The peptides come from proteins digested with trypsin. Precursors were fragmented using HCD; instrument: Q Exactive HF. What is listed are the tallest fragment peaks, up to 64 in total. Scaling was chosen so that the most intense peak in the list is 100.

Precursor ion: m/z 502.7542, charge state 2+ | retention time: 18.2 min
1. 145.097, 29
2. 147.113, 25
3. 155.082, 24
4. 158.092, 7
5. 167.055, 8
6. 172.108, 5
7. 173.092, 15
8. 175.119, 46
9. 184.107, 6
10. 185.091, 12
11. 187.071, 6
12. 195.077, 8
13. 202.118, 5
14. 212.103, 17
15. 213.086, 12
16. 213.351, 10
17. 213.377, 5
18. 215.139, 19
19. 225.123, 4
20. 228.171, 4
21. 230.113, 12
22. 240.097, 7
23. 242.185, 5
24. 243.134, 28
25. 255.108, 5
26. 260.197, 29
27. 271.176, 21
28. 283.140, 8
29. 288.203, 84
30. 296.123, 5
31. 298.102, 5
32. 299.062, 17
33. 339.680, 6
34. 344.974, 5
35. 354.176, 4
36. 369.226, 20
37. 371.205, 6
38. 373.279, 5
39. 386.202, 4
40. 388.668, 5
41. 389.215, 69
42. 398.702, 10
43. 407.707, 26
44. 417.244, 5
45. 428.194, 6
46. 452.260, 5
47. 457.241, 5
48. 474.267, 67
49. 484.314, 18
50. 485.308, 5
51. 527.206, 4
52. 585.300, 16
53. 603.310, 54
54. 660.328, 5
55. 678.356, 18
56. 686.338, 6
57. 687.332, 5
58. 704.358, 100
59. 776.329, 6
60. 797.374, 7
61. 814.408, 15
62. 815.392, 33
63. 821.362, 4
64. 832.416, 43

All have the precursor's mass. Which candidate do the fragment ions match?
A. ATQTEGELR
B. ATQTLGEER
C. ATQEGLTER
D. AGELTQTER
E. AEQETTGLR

Answer: A

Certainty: 99%
Identified fragments:
- y1, 175.119
- y2, 288.203
- y3, 417.244
- y4, 474.267
- y5, 603.310
- y6, 704.358
- y7, 832.416
- b2, 173.092
- y1-NH3, 158.092
- y2-NH3, 271.176
- y4-NH3, 457.241
- y5-H2O, 585.300
- y6-NH3, 687.332
- y7-H2O, 814.408
- y7-NH3, 815.392
- y7-H2O^2+, 407.707
- b2-H2O, 155.082
- b3-H2O, 283.140
- a2, 145.097
- int. EG, 187.071
- int. TQ-CO, 202.118
- int. TQ-H2O, 212.103
- int. EL-CO, 215.139
- int. EL-H2O, 225.123
- int. TQ, 230.113
- int. EL, 243.134